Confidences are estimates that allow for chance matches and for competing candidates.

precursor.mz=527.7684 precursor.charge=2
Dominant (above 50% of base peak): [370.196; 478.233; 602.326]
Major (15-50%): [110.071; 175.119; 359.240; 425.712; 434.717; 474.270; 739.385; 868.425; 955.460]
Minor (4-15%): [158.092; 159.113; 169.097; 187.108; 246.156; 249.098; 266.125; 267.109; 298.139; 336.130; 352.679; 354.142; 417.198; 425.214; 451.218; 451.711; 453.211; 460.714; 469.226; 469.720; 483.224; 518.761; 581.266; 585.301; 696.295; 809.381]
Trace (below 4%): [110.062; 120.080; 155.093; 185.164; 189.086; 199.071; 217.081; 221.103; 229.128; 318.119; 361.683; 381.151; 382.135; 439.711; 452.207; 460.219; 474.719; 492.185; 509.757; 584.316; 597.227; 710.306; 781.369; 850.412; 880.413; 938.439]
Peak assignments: 175.119 is y1 | 246.156 is y2 | 359.240 is y3 | 474.270 is y4 | 602.326 is y5 | 739.385 is y6 | 370.196 is y6++ | 868.425 is y7 | 434.717 is y7++ | 955.460 is y8 | 478.233 is y8++ | 187.108 is b2 | 453.211 is b4 | 581.266 is b5 | 696.295 is b6 | 809.381 is b7 | 880.413 is b8 | 158.092 is y1-NH3 | 229.128 is y2-NH3 | 584.316 is y5-H2O | 585.301 is y5-NH3 | 361.683 is y6-NH3++ | 850.412 is y7-H2O | 425.712 is y7-H2O++ | 938.439 is y8-NH3 | 469.226 is y8-H2O++ | 469.720 is y8-NH3++ | 169.097 is b2-H2O | 298.139 is b3-H2O | 159.113 is a2 | 425.214 is a4 | 518.761 is parent-H2O++ | 189.086 is int SE-CO | 199.071 is int SE-H2O | 217.081 is int SE | 249.098 is int EH-H2O | 266.125 is int HQ | 267.109 is int EH | 336.130 is int SEH-H2O | 354.142 is int SEH | 381.151 is int HQD | 110.071 is immonium H
Rank 1: VSEHQDIAR (prob. 99%)
Molecular formula: C43H71N15O16
Monoisotopic mass: 1053.5203 Da
Matched intensity: 91%
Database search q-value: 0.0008
Species: Ramazzottius varieornatus
Neutral mass: 1053.522 Da
Termini: one end was not made by the enzyme
Order not shown by the fragments: none

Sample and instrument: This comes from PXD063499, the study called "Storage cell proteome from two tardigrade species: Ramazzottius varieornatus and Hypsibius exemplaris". Organisms in this study: Ramazzottius varieornatus and Hypsibius exemplaris. Recorded for this sample: material: storage cells; treatment: starved 48 h. Proteins were proteolysed with trypsin. The peptide ions were fragmented by HCD; the mass spectrometer was Orbitrap Exploris 480.